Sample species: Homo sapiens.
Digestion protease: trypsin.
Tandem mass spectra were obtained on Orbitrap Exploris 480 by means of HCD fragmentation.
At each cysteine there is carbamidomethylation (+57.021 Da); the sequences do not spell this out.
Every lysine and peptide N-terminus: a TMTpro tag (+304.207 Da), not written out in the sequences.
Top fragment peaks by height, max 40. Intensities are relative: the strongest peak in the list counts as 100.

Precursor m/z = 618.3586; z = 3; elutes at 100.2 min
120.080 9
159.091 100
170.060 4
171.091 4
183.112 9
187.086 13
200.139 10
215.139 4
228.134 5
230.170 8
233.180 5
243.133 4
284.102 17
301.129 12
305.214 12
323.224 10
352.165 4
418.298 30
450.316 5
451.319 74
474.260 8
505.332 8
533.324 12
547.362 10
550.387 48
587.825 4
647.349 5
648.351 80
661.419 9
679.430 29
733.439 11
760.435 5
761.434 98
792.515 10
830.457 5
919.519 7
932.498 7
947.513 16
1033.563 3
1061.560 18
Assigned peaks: y(1) +K = 451.319, y(2) +V = 550.387, y(3) +E = 679.430, y(4) +L = 792.515, b(1) +I = 418.298, b(2) +D = 533.324, b(3) +D = 648.351, b(4) +I = 761.434, b(5) +W = 947.513, b(6) +N = 1061.560, y(3)-H2O = 661.419, a(2) = 505.332, a(4) = 733.439, a(5) = 919.519, a(6) = 1033.563, internal NL-CO = 200.139, internal LE-CO = 215.139, internal NL = 228.134, internal LE = 243.133, internal WN = 301.129, Imm-W = 159.091, tag ion = 305.214
Likeliest peptide: IDDIWNLEVK 0.99
Monoisotopic mass: 1852.0591 Da
Precursor error: -2.8 ppm
Taxon: Homo sapiens
Stretches of unproven order: none